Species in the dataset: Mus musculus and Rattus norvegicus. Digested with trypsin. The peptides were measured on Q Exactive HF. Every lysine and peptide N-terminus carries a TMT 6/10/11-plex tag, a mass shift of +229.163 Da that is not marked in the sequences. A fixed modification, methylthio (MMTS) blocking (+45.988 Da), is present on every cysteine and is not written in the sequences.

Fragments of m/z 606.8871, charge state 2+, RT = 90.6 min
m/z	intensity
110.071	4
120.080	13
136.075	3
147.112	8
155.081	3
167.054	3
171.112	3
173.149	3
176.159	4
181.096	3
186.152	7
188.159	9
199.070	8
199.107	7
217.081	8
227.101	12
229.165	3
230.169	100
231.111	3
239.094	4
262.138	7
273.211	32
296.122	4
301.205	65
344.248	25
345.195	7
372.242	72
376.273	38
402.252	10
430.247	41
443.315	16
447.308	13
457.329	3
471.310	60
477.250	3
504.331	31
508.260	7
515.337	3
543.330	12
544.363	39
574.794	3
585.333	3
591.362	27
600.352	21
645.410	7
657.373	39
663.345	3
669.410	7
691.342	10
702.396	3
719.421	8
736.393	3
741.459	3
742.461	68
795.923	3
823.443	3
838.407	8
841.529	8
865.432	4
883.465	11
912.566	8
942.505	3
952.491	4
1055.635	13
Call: AAVPTPAK
Reliability: secure
Formula: C50[13C]8H99N11[15N]2O14
Precursor mass error: -3.9 ppm
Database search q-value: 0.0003
Stretches of unproven order: none
Peak assignments: 171.112 -> AV internal, 181.096 -> PT-H2O internal, 199.107 -> PT internal, 230.169 -> cleaved tag, 273.211 -> a1, 301.205 -> b1, 344.248 -> a2, 372.242 -> b2, 376.273 -> y1, 443.315 -> a3, 447.308 -> y2, 471.310 -> b3, 544.363 -> y3, 645.410 -> y4, 669.410 -> b5, 742.461 -> y5, 841.529 -> y6, 912.566 -> y7